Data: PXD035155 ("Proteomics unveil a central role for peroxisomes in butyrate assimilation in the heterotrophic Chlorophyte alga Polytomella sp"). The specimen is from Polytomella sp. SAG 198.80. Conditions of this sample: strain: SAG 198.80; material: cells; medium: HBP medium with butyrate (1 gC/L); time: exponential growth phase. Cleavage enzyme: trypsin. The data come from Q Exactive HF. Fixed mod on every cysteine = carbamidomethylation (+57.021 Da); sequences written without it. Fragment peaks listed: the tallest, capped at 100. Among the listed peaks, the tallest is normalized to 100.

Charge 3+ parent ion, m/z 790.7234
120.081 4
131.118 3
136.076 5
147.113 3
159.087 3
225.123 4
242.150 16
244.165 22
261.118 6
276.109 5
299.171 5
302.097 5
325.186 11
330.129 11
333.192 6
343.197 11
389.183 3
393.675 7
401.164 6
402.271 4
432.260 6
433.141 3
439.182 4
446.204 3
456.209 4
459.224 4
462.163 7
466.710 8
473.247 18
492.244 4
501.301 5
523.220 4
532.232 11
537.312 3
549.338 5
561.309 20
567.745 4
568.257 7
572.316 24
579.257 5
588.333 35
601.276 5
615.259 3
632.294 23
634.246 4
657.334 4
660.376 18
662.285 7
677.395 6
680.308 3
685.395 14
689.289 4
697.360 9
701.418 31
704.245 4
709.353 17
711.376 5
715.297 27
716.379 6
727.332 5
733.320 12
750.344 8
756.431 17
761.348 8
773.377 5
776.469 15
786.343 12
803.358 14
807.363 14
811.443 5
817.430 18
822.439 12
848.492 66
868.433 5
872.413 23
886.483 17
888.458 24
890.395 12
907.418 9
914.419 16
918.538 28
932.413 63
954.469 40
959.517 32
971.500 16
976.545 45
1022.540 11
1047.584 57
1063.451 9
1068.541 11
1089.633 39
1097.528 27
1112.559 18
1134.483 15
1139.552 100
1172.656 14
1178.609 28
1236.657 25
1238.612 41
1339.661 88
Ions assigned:
- y1, 147.11
- y2, 244.17
- y5, 501.30
- y6, 588.33
- y7, 701.42
- y8, 848.49
- y9, 976.55
- y10, 1089.63
- y11, 1236.66
- b4, 446.20
- b7, 733.32
- b9, 932.41
- b10, 1063.45
- b11, 1134.48
- y5-H2O++, 242.15
- y9-NH3, 959.52
- y13-NH3++, 711.38
- y18-NH3++, 954.47
- b7-H2O, 715.30
- b8-H2O, 786.34
- b9-H2O, 914.42
- int. M[Oxidation]LQ, 389.18
- int. AM[Oxidation]QD, 462.16
- imm. F, 120.08
Candidate: VAM[Oxidation]QDATAQMAM[Oxidation]LQFISSGLPK
P(correct): 98%
Molecular formula: C101H168N26O33S3
Calculated monoisotopic mass: 2369.1429 Da
Error: +2.3 ppm
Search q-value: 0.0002
Precursor neutral mass: 2369.148 Da
Order taken from the database: V1-Q4, D5-T7, A8-Q9, S18-L20